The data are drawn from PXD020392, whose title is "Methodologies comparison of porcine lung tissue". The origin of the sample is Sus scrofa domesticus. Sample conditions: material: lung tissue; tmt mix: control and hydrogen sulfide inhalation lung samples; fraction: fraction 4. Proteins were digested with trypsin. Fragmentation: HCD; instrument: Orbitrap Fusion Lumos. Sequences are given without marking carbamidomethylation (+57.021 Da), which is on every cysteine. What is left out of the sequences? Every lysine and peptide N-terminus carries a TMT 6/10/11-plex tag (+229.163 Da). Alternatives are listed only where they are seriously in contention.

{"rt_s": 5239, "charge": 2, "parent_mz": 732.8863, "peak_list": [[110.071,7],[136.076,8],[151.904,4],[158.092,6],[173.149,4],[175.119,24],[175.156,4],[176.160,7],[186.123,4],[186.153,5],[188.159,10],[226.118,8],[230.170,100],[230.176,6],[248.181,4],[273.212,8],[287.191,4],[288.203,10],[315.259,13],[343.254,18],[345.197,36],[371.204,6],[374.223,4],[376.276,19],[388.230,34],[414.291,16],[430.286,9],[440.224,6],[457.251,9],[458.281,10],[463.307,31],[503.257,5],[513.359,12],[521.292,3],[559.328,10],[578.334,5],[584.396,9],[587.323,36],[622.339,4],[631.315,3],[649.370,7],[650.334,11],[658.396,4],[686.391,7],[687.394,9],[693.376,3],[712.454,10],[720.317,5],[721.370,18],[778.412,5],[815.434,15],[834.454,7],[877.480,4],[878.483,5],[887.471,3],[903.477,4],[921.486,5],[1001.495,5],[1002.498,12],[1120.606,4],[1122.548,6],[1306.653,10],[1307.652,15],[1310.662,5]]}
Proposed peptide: GSFEALSSPQGR
Match probability: 99%
Modified residues: only the fixed ones; Chemical formula: C60[13C]4H102N17[15N]O21; Matched intensity: 32%; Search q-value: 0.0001; Precursor neutral mass: 1463.758 Da; Residues the ladder does not order: P9-G11
Fragment ions: cleaved tag at 230.17 | y1 at 175.12 | b5 at 721.37 | y8 at 815.43 | b4 at 650.33 | y4 at 457.25 | b6 at 834.45 | y4-NH3 at 440.22 | y1-NH3 at 158.09 | b7 at 921.49 | b2 at 374.22 | b7-H2O at 903.48 | b1 at 287.19 | a4 at 622.34 | b3 at 521.29 | y6 at 631.32 | a5 at 693.38
Probably co-isolated: DLEVEADSK, 2+, precursor 732.40. Ions: y1 at 376.28 | b2 at 458.28 | y2 at 463.31 | y3 at 578.33 | b3 at 587.32 | y4 at 649.37 | b4 at 686.39 | y5 at 778.41 | y6 at 877.48 | b7 at 1001.50